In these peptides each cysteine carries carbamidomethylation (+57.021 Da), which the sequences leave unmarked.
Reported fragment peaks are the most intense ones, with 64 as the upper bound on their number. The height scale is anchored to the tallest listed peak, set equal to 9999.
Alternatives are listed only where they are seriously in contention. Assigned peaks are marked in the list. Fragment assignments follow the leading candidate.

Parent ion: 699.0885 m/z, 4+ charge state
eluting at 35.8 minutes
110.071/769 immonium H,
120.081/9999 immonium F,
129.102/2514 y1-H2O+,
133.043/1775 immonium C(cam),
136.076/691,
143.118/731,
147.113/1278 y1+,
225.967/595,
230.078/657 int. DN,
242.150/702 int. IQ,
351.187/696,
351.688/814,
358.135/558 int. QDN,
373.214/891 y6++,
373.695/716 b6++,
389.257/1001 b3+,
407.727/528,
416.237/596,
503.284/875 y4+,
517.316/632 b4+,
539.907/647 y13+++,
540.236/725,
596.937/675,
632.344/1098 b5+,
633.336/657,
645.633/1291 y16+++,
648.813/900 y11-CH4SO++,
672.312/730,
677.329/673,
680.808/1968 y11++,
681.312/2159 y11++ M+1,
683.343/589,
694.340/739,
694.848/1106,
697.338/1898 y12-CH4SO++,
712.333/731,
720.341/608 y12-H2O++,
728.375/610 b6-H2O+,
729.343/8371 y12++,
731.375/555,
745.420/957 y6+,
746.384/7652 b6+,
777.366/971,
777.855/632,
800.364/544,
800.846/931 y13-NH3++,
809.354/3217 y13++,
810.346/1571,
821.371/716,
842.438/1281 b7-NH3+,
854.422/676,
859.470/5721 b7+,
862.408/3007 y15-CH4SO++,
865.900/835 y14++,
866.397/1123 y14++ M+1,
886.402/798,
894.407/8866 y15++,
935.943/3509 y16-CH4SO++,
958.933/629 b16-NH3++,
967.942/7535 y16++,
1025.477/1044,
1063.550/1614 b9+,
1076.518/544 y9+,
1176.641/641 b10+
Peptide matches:
* KFIQDNIFGICPHM[Oxidation]TDDNKDQLK (0.99)
Chemical formula: C121H189N33O39S2
Theoretical neutral mass: 2792.3262 Da
Share of listed intensity explained: 83%
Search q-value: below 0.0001
Neutral mass: 2792.325 Da

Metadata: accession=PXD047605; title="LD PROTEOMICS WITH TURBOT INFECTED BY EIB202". In terms of species, the sample is from Scophthalmus maximus. Sample details: material: liver lipid droplets; time: 48 hours post-injection; treatment: PBS injection (control). The protein sample was treated with trypsin for digestion. Note that the data were acquired on Q Exactive HF with HCD fragmentation.